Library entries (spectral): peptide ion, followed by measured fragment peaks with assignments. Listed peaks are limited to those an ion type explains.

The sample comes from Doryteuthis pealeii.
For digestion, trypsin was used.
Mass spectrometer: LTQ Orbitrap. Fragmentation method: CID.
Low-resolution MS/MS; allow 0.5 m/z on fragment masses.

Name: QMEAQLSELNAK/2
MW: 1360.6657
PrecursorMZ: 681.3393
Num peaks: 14
332.13 2 y_3
442.98 4 y_8-H2O++
445.36 2 y_4
571.16 4 b_5-NH3
574.50 4 y_5
661.37 11 y_6
672.41 100 p-H2O++
684.40 3 b_6-NH3
774.39 7 y_7
902.56 3 y_8
917.42 1 b_8
973.57 2 y_9
1102.59 3 y_10
1127.59 1 b_10-NH3
Reliability: secure

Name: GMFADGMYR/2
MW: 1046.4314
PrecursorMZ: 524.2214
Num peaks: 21
160.99 2 a_2
175.00 4 y_1
189.00 6 b_2
336.04 11 b_3
338.18 15 y_2
407.08 18 b_4
430.29 63 y_7++
469.27 5 y_3
494.20 2 a_5
509.16 5 y_4-NH3
515.06 100 p-H2O++
579.39 3 b_6
641.32 54 y_5
642.40 2 y_5 isotope
692.16 4 b_7-H2O
710.26 11 b_7
712.29 55 y_6
713.15 3 y_6 isotope
859.34 79 y_7
860.50 5 y_7 isotope
873.42 8 b_8
Reliability: secure

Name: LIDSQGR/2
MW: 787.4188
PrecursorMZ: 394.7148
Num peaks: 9
175.10 1 y_1
199.11 18 a_2
227.09 18 b_2
385.84 18 p-H2O++
447.26 5 y_4
529.38 2 a_5
557.26 2 b_5
562.26 100 y_5
563.38 2 y_5 isotope
Reliability: secure